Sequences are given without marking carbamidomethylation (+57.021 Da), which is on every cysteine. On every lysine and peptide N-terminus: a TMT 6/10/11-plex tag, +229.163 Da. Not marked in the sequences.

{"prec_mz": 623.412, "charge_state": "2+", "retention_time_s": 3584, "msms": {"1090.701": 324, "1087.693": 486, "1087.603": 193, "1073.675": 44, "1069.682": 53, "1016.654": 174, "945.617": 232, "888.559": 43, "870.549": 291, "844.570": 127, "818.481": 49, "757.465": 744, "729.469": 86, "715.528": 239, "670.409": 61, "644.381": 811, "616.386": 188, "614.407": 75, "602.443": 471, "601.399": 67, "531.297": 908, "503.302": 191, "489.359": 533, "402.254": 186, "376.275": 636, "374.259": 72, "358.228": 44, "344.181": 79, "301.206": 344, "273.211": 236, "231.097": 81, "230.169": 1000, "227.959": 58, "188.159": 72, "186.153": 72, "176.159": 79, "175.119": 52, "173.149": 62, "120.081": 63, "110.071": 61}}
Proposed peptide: ATELILK, 50%; else ATEIIIK, 50%
The sequence fits with Ile and with Leu.
Interpreted peaks (first sequence):
m/z 230.169: whole tag
m/z 231.097: int(TE)
m/z 273.211: a1
m/z 301.206: b1
m/z 344.181: int(TEL)
m/z 374.259: a2
m/z 376.275: y1
m/z 402.254: b2
m/z 489.359: y2
m/z 503.302: a3
m/z 531.297: b3
m/z 602.443: y3
m/z 614.407: precursor-H2O++
m/z 616.386: a4
m/z 644.381: b4
m/z 715.528: y4
m/z 729.469: a5
m/z 757.465: b5
m/z 844.570: y5
m/z 870.549: b6
m/z 945.617: y6

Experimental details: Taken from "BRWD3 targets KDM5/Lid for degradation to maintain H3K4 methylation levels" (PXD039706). The specimen is from Drosophila melanogaster. Sample details: material: embryos; time: 18-24 h after egg laying; extract: anti-HA immunoprecipitation; mixed conditions: BRWD3-HA IP and Oregon-R control IP, 3 replicates each. Protein cleavage by trypsin. Recorded with HCD fragmentation (instrument: Orbitrap Fusion).